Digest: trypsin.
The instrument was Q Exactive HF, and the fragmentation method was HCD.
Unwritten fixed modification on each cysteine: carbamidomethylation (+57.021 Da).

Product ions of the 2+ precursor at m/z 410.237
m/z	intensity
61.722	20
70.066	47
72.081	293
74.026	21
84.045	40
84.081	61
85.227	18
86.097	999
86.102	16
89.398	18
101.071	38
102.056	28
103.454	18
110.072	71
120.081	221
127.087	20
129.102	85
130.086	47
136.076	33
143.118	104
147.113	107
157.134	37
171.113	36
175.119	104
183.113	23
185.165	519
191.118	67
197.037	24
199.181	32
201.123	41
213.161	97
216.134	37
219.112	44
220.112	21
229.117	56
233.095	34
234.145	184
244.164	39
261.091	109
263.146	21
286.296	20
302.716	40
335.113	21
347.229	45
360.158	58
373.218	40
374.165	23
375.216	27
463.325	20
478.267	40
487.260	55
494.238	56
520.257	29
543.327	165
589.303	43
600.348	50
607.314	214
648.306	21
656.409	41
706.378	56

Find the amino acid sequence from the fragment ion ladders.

The precursor, m/z 410.237 with charge state 2+, has neutral mass 818.459 Da.

Start at 19.018 (water plus a proton) and follow the y series from the C-terminus:
y1 147.113: +128.095 = K
y2 234.145: +87.032 = S
y3 347.229: +113.084 = L/I
y4 478.267: +131.038 = M
y5 607.314: +129.047 = E
y6 706.378: +99.064 = V
Gap from the last y ion to MH+: 113.09 = L/I

The spectrum matches LVEMISK, whose calculated mass is 818.457 Da. Caveat: nothing in these steps tells L from I.

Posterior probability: 0.99
Matched peaks: 147.113 [y1 +K] | 234.145 [y2 +S] | 347.229 [y3 +I] | 478.267 [y4 +M] | 607.314 [y5 +E] | 706.378 [y6 +V] | 213.161 [b2 +LV] | 129.102 [y1-H2O] | 130.086 [y1-NH3] | 216.134 [y2-H2O] | 589.303 [y5-H2O] | 185.165 [a2] | 183.113 [int(IS-H2O)] | 201.123 [int(IS)] | 229.117 [int(VE)] | 233.095 [int(EM-CO)] | 261.091 [int(EM)] | 360.158 [int(VEM)] | 72.081 [immonium V] | 84.045 [immonium E-H2O] | 84.081 [immonium K-NH3] | 86.097 [immonium L/I] | 102.056 [immonium E]